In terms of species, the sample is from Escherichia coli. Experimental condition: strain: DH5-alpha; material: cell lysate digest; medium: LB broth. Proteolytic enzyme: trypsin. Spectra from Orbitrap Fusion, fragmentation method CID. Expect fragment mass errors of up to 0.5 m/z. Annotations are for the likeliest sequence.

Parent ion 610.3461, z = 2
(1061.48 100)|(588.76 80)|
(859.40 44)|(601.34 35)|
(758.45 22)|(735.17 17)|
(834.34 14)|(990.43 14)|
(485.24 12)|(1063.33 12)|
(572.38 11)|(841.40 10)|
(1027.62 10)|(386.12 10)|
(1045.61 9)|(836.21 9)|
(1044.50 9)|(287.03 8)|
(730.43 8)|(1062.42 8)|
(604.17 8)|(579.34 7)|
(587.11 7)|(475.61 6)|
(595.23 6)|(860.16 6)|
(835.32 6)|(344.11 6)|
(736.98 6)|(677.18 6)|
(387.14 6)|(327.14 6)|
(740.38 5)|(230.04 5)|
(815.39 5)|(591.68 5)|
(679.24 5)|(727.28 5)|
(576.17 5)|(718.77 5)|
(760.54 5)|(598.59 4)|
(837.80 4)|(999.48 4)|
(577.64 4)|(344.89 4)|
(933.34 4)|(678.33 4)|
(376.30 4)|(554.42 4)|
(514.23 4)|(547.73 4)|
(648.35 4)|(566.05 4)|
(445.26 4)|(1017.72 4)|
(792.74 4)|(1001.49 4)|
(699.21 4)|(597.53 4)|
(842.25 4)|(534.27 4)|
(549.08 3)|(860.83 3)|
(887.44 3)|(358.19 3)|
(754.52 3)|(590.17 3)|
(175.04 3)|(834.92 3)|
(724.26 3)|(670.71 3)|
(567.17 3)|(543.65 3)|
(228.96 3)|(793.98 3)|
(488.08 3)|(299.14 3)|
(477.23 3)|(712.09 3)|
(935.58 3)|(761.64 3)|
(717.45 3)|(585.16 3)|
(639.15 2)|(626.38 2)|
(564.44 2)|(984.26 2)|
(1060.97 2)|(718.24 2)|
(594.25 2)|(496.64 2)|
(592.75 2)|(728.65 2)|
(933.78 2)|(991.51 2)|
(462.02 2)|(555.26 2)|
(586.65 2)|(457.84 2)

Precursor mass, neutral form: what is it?
The calculation (m/z − 1.00728) × 2 returns 1218.678 Da.

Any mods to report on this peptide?
Yes - a TMT 6/10/11-plex tag on the N-terminus.

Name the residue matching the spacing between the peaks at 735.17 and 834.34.
gap=99.17; residue=valine (V); residue mass=99.07

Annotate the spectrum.
175.04 -> y1 +R; 462.02 -> y3 +TW; 735.17 -> y5 +SW; 834.34 -> y6 +V; 933.34 -> y7 +V; 287.03 -> b1 +(+229.16)-G; 386.12 -> b2 +V; 485.24 -> b3 +V; 572.38 -> b4 +S; 758.45 -> b5 +W; 859.40 -> b6 +T; 1045.61 -> b7 +W; 344.11 -> y2-NH3; 740.38 -> b5-H2O; 841.40 -> b6-H2O; 1027.62 -> b7-H2O; 358.19 -> a2; 730.43 -> a5; 601.34 -> p-H2O(2+); 842.25 -> b6-H2O M+1

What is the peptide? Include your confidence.
1. (+229.16)-GVVSWTWR (0.99)